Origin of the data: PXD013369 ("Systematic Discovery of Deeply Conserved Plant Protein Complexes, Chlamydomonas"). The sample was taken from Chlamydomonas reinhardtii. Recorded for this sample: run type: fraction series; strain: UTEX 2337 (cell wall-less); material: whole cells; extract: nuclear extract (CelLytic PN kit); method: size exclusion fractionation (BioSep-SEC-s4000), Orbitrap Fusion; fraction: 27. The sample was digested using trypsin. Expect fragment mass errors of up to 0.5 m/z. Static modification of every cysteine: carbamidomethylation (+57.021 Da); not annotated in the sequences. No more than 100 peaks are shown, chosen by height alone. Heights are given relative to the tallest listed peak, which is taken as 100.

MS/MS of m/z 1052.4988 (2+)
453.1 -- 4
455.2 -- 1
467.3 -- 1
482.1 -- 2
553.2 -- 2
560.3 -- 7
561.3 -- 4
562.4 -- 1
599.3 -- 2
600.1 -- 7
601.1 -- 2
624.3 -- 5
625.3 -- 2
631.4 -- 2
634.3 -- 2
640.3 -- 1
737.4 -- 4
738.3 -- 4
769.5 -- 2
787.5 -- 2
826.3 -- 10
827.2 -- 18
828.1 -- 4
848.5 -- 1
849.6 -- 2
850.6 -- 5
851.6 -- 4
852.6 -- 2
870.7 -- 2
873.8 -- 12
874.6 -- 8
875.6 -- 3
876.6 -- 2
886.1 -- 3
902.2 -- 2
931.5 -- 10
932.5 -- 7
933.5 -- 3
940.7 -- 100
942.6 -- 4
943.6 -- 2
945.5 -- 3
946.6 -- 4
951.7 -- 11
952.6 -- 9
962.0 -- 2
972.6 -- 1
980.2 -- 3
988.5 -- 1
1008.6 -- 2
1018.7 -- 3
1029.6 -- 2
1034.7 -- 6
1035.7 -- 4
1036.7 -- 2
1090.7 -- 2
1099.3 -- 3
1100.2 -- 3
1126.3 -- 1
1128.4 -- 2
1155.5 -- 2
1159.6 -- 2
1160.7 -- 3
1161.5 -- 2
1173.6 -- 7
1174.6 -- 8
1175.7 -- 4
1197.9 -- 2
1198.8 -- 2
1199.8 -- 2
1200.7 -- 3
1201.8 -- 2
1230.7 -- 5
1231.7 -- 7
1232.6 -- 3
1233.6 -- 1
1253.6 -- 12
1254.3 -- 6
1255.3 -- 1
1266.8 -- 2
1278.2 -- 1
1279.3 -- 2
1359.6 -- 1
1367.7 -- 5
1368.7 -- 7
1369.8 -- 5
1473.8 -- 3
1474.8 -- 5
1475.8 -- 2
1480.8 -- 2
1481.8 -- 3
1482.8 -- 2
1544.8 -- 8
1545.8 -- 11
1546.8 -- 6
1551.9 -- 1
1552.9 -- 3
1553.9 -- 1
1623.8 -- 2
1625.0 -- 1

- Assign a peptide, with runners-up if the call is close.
  SDHAAAALHALDGNEAPQMGK
How sure: near certain, 99%

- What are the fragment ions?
  951.7 [y19 2+], 931.5 [y9], 1544.8 [b16], 1173.6 [b12], 932.5 [y9 M+1], 560.3 [y5], 1367.7 [y13], 624.3 [b7], 945.5 [b10], 1473.8 [b15], 631.4 [y6], 1480.8 [y14], 1029.6 [y10-NH3], 625.3 [b7 M+1]

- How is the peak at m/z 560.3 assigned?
  At m/z 560.3 the ion is y5, which denotes the last 5 residues (PQMGK), charge 1+.

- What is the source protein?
  Uncharacterized protein (CHLRE_01g038850v5, A0A2K3E781), residues 699 to 719.